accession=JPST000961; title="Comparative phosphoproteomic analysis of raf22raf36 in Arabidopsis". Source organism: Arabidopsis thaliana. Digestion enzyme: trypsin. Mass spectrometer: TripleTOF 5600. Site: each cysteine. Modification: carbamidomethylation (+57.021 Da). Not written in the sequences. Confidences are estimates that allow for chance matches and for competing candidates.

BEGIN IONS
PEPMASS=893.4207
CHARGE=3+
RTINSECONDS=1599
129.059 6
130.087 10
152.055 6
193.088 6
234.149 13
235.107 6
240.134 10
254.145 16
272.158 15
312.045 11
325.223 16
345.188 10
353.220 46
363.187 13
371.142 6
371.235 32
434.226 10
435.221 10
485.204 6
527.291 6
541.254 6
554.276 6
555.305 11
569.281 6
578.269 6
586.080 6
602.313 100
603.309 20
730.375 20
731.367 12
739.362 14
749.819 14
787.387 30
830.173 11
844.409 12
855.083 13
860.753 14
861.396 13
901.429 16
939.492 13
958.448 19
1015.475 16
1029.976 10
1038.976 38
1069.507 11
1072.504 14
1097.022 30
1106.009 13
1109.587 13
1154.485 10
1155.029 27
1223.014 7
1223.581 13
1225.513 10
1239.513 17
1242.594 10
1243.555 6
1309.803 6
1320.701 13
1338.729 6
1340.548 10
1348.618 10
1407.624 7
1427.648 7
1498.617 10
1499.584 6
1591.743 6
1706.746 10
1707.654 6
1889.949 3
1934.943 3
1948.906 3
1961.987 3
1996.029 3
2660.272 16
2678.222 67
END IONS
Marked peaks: 130.087: y1-NH3; 234.149: y2; 240.134: int. APA; 272.158: b3; 353.220: b4-H2O; 363.187: y3; 371.235: b4; 434.226: y4; 555.305: b6; 602.313: y6; 730.375: y8; 749.819: y18++; 787.387: y9; 844.409: y10; 860.753: prec-H3PO4+++; 901.429: y11; 939.492: b12; 958.448: y12; 1015.475: y13; 1072.504: y14; 1106.009: y28++; 1109.587: b14; 1239.513: y15; 1242.594: y16-H3PO4; 1320.701: b17-H2O; 1340.548: y16; 1498.617: y18; 1948.906: b25
Hits:
1. LASVPSGGGGGVAVASATS(+79.97)GGGGGGGAPAAESK (prob. 0.80)
2. LASVPSGGGGGVAVASAT(+79.97)SGGGGGGGAPAAESK (prob. 0.15)
Same sequence; the site is what is uncertain.
Neutral mass: 2677.240 Da